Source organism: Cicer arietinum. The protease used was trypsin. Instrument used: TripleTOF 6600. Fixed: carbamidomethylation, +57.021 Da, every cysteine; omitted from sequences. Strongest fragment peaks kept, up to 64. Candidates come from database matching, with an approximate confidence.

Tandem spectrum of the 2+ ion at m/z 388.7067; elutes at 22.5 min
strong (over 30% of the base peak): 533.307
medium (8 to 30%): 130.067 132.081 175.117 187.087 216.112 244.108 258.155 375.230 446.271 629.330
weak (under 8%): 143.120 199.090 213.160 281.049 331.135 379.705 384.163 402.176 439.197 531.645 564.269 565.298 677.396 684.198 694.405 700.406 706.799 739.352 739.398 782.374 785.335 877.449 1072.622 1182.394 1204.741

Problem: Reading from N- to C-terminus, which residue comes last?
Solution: R, arginine.

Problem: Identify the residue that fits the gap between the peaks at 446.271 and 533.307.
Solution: Between the peaks lies a gap of 87.036, matching serine (S), for which the residue mass is 87.032.

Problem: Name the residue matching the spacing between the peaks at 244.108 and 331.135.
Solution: The interval measures 87.027 and matches serine (S), residue mass 87.032.

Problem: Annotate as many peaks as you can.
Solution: y1 = 175.12, a2 = 216.11, b2 = 244.11, y5-H2O++ = 258.16, b3 = 331.14, y3 = 375.23, precursor-H2O++ = 379.71, b4-H2O = 384.16, b4 = 402.18, y4 = 446.27, y5 = 533.31

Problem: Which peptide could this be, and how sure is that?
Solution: GWSASIR [90%]

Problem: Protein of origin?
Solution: phosphoribosylformylglycinamidine synthase (LOC101509746, A0A1S2YF72), residues 1203 to 1209.

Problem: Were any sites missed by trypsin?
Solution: No missed cleavages.

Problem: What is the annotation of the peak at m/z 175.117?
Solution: The annotation at m/z 175.117 is y1, which stands for the last residue (R), charge 1+.

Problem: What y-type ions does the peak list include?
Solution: y1, y3, y4 and y5.